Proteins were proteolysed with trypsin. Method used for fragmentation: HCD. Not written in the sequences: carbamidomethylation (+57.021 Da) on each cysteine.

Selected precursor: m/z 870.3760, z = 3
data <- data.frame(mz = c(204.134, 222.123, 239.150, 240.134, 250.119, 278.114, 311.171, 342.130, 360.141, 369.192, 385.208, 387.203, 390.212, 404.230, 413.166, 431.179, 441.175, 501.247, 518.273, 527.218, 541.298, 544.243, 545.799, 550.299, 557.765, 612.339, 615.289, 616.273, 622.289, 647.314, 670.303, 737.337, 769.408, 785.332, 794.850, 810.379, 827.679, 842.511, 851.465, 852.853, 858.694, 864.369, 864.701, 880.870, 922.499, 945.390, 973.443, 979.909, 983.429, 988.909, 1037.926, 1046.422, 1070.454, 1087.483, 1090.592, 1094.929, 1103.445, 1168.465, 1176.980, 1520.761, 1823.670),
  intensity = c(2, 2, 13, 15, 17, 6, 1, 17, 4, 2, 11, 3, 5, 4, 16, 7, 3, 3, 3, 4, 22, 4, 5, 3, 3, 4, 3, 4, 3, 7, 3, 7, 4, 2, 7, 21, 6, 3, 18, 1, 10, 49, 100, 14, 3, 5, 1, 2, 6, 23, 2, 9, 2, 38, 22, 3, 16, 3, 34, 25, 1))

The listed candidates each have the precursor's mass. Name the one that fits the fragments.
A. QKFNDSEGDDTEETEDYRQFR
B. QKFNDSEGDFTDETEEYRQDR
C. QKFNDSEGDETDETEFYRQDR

(A)
Matching the b and y ions to the spectrum gives 14 for A, 10 for B and 12 for C.

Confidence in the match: very high
Labelled peaks: b2-H2O+ at 239.150 | b2-NH3+ at 240.134 | TEE-H2O internal at 342.130 | TEE internal at 360.141 | y5++ at 385.208 | b3-NH3+ at 387.203 | KFN internal at 390.212 | b3+ at 404.230 | b4-NH3+ at 501.247 | b4+ at 518.273 | y8++ at 557.765 | b5-H2O+ at 615.289 | b5-NH3+ at 616.273 | y9++ at 622.289 | y11++ at 737.337 | y5+ at 769.408 | y12++ at 794.850 | p-H2O+++ at 864.369 | p-NH3+++ at 864.701 | y14++ at 880.870 | y15++ at 945.390 | y16-H2O++ at 979.909 | y16++ at 988.909 | y17++ at 1046.422 | y18-NH3++ at 1094.929 | y18++ at 1103.445 | y19-NH3++ at 1168.465 | y19++ at 1176.980 | b16-NH3+ at 1823.670